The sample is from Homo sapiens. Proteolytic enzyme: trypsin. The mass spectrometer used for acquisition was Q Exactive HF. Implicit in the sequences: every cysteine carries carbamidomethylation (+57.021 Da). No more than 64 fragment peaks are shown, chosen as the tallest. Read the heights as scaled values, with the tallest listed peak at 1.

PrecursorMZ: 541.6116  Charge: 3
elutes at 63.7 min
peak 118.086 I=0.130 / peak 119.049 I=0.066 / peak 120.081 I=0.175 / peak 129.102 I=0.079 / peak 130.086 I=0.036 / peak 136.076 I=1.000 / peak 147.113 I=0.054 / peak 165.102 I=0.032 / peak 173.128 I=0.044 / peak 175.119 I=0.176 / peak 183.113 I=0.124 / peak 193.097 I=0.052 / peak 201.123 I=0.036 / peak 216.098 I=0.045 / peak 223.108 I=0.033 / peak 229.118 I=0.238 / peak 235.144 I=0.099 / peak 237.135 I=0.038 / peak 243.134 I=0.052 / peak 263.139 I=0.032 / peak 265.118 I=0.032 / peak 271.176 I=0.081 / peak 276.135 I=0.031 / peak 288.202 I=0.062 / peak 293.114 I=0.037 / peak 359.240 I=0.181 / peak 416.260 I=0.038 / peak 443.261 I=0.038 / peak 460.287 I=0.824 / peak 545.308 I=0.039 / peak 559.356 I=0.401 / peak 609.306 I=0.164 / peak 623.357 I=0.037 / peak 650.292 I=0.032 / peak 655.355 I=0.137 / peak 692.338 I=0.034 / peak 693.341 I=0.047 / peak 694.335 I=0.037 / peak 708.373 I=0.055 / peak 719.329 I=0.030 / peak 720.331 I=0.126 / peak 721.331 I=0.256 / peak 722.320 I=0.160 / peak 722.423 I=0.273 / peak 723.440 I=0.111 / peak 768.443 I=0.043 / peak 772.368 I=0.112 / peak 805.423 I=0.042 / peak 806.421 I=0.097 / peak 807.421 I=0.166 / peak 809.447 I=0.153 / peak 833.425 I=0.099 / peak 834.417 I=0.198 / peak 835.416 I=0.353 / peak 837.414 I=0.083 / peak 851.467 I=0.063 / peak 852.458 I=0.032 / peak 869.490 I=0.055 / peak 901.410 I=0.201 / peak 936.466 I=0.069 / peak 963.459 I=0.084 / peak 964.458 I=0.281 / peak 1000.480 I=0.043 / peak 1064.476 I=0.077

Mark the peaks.
175.119,y1 +R
288.202,y2 +I
359.240,y3 +A
460.287,y4 +T
559.356,y5 +V
722.423,y6 +Y
851.467,y7 +E
276.135,b2 +KM[+15.9949]
609.306,b5 +YLG
772.368,b6 +Y
901.410,b7 +E
1064.476,b8 +Y
271.176,y2-NH3
443.261,y4-NH3
545.308,b5-CH4SO
708.373,b6-CH4SO
837.414,b7-CH4SO
1000.480,b8-CH4SO
173.128,int VT-CO
183.113,int VT-H2O
201.123,int VT
235.144,int YV-CO
263.139,int YV
265.118,int YE-CO
293.114,int YE
136.076,imm(Y)

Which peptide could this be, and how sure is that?
KM[+15.9949]YLGYEYVTAIR
Confidence: very high, 99%

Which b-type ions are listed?
b2, b5, b6, b7 and b8.